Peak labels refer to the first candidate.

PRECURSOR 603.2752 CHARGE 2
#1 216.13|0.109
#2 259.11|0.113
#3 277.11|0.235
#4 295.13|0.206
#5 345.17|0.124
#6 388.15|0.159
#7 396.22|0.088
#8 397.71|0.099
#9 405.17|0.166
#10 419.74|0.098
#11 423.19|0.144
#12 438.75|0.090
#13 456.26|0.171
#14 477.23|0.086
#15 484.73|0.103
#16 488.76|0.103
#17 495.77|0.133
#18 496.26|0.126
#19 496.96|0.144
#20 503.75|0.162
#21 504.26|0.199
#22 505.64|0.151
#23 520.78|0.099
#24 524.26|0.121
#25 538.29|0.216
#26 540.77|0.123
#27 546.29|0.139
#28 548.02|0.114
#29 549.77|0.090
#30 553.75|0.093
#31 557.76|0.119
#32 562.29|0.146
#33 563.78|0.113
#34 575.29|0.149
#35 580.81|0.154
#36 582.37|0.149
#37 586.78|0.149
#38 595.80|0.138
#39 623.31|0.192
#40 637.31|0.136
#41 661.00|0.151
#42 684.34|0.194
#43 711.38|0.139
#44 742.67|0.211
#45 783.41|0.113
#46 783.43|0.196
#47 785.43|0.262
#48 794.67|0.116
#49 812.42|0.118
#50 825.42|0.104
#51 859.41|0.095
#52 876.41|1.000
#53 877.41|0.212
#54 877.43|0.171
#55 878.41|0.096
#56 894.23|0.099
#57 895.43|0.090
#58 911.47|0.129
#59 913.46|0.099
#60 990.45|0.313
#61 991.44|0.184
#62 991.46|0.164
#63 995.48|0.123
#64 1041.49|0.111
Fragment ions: 295.13: y2 +EM(ox), 423.19: y3 +Q, 876.41: y7, 438.75: y7^2, 990.45: y8 +N, 495.77: y8^2, 546.29: y9^2 +T, 216.13: b2 +NT, 684.34: b6, 783.43: b7 +V, 911.47: b8 +Q, 277.11: y2-H2O, 405.17: y3-H2O, 504.26: y4-H2O, 859.41: y7-NH3, 538.29: b5-NH3, 877.41: y7 iso1, 991.44: y8 iso1
Peptide: NTNPKEVQEM(ox) 99%
PTMs: oxidation on M10 | Calculated mass: 1204.5394 Da | Error: -2.9 ppm | Matched intensity: 40% | Cleavages seen: 6 of 9 | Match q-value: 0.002 | Protein: Alpha-adducin (ADD1, P35611) | Location: 493-502 | Precursor neutral mass: 1204.536 Da | Order not shown by the fragments: P4-E6, E9-M10

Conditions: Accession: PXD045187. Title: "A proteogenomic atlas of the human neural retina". organism=Homo sapiens. Retina homogenised, reduced/alkylated, in-solution digestion with trypsin, chymotrypsin or LysC+AspN; Evosep One C18 (30 samples/day), timsTOF Pro 2, positive mode dda-PASEF. Recorded for this sample: material: neural retina; clinical group: healthy (no visual impairment). The digestion used chymotrypsin. Which instrument? timsTOF Pro 2. Fragments were measured at unit resolution, so match them within 0.5 m/z.